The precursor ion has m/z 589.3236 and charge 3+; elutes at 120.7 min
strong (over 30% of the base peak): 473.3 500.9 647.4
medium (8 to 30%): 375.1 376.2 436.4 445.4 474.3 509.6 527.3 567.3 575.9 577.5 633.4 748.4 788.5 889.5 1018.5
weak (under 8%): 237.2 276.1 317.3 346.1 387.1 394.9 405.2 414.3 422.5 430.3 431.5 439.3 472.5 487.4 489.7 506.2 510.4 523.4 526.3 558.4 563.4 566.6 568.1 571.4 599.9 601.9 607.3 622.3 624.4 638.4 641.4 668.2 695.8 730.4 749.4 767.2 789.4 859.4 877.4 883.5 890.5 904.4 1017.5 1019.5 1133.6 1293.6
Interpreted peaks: 376.2 -> y1 +K(tmt) | 473.3 -> y2 +P | 237.2 -> y2 2+ | 633.4 -> y3 +C(cam) | 317.3 -> y3 2+ | 748.4 -> y4 +D | 375.1 -> y4 2+ | 877.4 -> y5 +E | 439.3 -> y5 2+ | 489.7 -> y6 2+ +T | 414.3 -> b2 +(tmt)-AL | 527.3 -> b3 +I | 641.4 -> b4 +N | 788.5 -> b5 +F | 394.9 -> b5 2+ | 889.5 -> b6 +T | 445.4 -> b6 2+ | 1018.5 -> b7 +E | 509.6 -> b7 2+ | 1133.6 -> b8 +D | 567.3 -> b8 2+ | 1293.6 -> b9 +C(cam) | 647.4 -> b9 2+ | 695.8 -> b10 2+ +P | 730.4 -> y4-H2O | 624.4 -> b4-NH3 | 436.4 -> b6-H2O 2+ | 500.9 -> b7-H2O 2+ | 558.4 -> b8-H2O 2+ | 638.4 -> b9-H2O 2+ | 474.3 -> y2 iso1 | 749.4 -> y4 iso1 | 789.4 -> b5 iso1 | 890.5 -> b6 iso1 | 1019.5 -> b7 iso1
Leading candidate: (tmt)-ALINFTEDC(cam)PK(tmt)
P(correct): 0.99
Molecular formula: C73[13C]8H130N16[15N]2O23S; Backbone bonds with an ion: 9 of 10; Taxon: Homo sapiens; Neutral mass: 1764.949 Da; Cleavage: one end was not made by the enzyme

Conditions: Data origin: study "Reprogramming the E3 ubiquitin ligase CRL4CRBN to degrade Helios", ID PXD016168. The biological source of the sample is Homo sapiens. Cleavage enzyme: trypsin. These are CID spectra acquired on Orbitrap Fusion Lumos. Fragment tolerance: 0.5 m/z.